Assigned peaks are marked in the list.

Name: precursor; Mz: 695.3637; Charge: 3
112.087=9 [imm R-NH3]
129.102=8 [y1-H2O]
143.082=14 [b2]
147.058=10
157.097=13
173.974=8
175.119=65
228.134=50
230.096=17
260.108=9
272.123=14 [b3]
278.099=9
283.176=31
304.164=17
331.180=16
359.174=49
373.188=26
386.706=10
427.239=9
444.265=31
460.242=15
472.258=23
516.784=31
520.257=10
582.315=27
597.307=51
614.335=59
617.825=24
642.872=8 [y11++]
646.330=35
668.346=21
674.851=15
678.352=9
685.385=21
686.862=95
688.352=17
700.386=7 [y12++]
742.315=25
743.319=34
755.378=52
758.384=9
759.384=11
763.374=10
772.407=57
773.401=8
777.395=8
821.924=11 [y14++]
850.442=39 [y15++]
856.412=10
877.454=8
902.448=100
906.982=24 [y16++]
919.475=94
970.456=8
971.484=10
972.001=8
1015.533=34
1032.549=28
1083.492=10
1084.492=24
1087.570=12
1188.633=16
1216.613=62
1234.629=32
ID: AAELGNEDALANVERVREK 90%
Molecular formula: C86H146N28O32; Precursor error: +1.7 ppm; Share of listed intensity explained: 8%; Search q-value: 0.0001; From protein: Sel1 domain protein repeat-containing protein (Amuc_2163, B2UPU2); Neutral mass: 2083.069 Da
Another precursor seems to contribute: VGAMIFSAPGRER [z=2] - 157.097 (b2) | 175.119 (y1) | 228.134 (b3) | 304.164 (y2) | 359.174 (b4) | 472.258 (b5) | 614.335 (y5) | 772.407 (y7) | 777.395 (b8) | 919.475 (y8) | 1087.570 (b11) | 1216.613 (b12) | 1234.629 (y11)

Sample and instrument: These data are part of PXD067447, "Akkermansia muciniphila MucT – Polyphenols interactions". Taxonomy: Akkermansia muciniphila ATCC BAA-835. Cell pellets lysed by sonication in Tris buffer, proteins reduced, alkylated and trypsin digested; peptides analysed by nanoLC-MS/MS on an nLC1000 with an Orbitrap Exploris 480. The sample: strain: MucT (ATCC BAA-835); material: cells; medium: basal medium; treatment: vehicle control; time: 12 h. Proteins were proteolysed with trypsin. Instrument: Orbitrap Exploris 480; fragmentation: HCD.